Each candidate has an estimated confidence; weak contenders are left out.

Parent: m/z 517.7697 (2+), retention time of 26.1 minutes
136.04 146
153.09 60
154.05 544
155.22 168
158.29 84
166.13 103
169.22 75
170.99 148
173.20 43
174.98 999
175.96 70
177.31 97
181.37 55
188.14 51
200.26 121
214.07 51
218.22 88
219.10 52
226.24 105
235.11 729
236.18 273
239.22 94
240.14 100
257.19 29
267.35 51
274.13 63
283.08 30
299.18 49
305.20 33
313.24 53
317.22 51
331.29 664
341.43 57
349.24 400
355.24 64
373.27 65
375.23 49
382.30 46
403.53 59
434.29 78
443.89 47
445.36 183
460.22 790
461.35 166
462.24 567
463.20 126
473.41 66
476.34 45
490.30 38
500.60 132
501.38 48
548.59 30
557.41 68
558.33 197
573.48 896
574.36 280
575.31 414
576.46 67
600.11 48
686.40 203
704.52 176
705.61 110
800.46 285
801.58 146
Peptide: SM[Oxidation]NLIEGVR
P(correct): 99%
Mods: oxidation on M2
Elemental formula: C42H75N13O15S
Calculated mass: 1033.5226 Da
Precursor error: +2.1 ppm
Matched intensity: 66%
From protein: Inactive ribonuclease-like protein 9 (Rnase9, P60154)
Protein's organism: Mus musculus
Measured neutral mass: 1033.525 Da
Ion assignments:
174.98 → y1+
235.11 → b2+
257.19 → y2-NH3+
274.13 → y2+
313.24 → y3-H2O+
331.29 → y3+
349.24 → b3+
434.29 → a4+
460.22 → y4+
461.35 → y4+ isotope
462.24 → b4+
463.20 → b4+ isotope
557.41 → b5-H2O+
558.33 → b5-NH3+
573.48 → y5+
574.36 → y5+ isotope
575.31 → b5+
576.46 → b5+ isotope
686.40 → y6+ or b6-H2O+
704.52 → b6+
800.46 → y7+
801.58 → y7+ isotope

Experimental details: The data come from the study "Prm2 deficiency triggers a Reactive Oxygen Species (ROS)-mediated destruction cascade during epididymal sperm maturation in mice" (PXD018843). The sample was taken from Mus musculus. The study asks how loss of protamine 2 causes secondary sperm defects in mice. Epididymal sperm proteomes of Prm2-deficient, heterozygous and wild-type males were compared by label-free quantitative proteomics. Sperm lysed in RIPA with DTT; SDS-PAGE, lanes cut into 12 fractions, in-gel tryptic digestion; nanoAcquity LC on HSS-T3 C18 column coupled to LTQ Orbitrap Elite; label-free quantification. The proteins underwent trypsin digestion. Measured on LTQ Orbitrap Elite (CID). Fragment tolerance: 0.5 m/z.